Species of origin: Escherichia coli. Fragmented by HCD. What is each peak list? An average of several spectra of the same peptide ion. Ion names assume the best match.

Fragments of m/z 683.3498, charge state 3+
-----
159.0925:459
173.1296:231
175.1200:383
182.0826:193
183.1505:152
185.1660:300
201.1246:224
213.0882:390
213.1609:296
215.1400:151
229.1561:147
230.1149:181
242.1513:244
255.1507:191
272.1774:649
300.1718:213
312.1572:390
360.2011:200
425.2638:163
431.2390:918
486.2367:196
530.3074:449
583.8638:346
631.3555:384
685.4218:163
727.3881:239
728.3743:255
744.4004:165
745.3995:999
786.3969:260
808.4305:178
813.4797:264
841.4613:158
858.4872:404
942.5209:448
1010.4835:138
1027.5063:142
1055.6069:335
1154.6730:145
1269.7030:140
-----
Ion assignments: y(1)+ 175.1200 | y(3)+ 360.2011 | y(4)+ 431.2390 | y(5)+ 530.3074 | y(6)+ 631.3555 | y(7)+ 745.3995 | y(8)+ 858.4872 | b(2)+ 300.1718 | b(4)+ 486.2367 | b(8)+ 1027.5063 | y(7)-H2O+ 727.3881 | y(7)-NH3+ 728.3743 | y(8)-NH3+ 841.4613 | b(8)-NH3+ 1010.4835 | a(2)+ 272.1774 | int TV-CO 173.1296 | int TV 201.1246 | int VAA 242.1513 | imm(W) 159.0925
Proposed sequence: WIGELWQNYLNTVAANR
Estimated probability: 99%
Modified residues: none
Molecular formula: C94H138N26O26
Intensity explained: 58%
From protein: Protease 4 (sppA, P08395)
Position in protein: 231-247
Species: Escherichia coli
Stretches of unproven order: W1-I2, G3-E4, L5-N8, A15-N16